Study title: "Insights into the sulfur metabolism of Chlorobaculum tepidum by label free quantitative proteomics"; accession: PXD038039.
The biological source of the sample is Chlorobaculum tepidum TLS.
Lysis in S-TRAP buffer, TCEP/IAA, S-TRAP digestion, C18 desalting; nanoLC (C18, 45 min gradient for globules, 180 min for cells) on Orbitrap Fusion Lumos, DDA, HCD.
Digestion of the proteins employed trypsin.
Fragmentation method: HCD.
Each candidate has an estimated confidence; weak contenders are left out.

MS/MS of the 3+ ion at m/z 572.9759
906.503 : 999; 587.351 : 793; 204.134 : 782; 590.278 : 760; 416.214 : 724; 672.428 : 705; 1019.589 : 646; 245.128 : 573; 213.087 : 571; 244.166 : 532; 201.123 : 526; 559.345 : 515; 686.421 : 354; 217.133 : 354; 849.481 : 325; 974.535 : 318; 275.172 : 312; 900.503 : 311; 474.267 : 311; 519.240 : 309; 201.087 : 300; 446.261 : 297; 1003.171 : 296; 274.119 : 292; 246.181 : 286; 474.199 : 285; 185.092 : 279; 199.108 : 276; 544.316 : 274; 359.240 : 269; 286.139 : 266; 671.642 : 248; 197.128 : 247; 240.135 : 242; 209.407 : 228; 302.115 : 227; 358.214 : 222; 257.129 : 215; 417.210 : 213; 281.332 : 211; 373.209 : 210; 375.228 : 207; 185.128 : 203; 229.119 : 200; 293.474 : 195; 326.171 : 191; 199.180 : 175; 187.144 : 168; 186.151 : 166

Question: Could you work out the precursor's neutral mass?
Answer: 1715.906 Da [(m/z − 1.00728) × 3].

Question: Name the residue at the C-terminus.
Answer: Arginine [R].

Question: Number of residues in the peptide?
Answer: 15 residues in total.

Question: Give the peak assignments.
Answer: a2 at 185.092, b2 at 213.087, b3 at 326.171, y3 at 359.240, y4 at 474.267, y5 at 587.351, y6 at 686.421, y7 at 849.481, y8 at 906.503, y9 at 1019.589

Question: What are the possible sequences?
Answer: PDIDEKLGYVLDAIR
Probability: 0.99